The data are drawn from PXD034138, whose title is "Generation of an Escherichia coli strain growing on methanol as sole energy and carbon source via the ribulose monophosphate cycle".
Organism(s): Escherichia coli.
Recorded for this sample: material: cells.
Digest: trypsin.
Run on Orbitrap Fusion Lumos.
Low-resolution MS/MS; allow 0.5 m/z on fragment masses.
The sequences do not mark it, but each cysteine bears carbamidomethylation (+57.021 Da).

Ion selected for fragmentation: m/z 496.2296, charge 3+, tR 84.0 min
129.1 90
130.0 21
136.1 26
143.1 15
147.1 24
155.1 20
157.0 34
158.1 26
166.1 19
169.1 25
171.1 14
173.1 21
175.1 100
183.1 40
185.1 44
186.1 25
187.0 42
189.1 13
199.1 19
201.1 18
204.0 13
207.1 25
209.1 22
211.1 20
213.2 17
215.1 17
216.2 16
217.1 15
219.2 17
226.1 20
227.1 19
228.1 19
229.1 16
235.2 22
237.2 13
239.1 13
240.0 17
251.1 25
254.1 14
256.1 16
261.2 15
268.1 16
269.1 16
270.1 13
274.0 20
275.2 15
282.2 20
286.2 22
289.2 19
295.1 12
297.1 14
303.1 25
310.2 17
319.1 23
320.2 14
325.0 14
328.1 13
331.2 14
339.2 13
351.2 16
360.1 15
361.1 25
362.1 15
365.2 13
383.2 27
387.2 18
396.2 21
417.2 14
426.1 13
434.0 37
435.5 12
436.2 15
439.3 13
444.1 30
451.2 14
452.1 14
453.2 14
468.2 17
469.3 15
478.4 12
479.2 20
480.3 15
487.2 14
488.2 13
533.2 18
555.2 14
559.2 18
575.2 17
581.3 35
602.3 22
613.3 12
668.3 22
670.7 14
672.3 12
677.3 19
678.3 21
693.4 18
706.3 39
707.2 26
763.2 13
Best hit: FDDRGDLSFMQR, 0.99
Modified residues: none
Elemental formula: C63H95N19O21S
Calculated monoisotopic mass: 1485.6671 Da
Precursor mass error: -0.1 ppm
Intensity explained: 15%
Bond coverage: 6 of 11
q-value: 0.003
Source protein: Uncharacterized protein YjaH (yjaH, P32681)
Organism: Escherichia coli
Order not shown by the fragments: F1-D6
Interpreted peaks: 157.0 (y1-H2O), 175.1 (y1), 303.1 (y2), 360.1 (b3-H2O), 434.0 (y3), 581.3 (y4), 668.3 (y5), 706.3 (b6)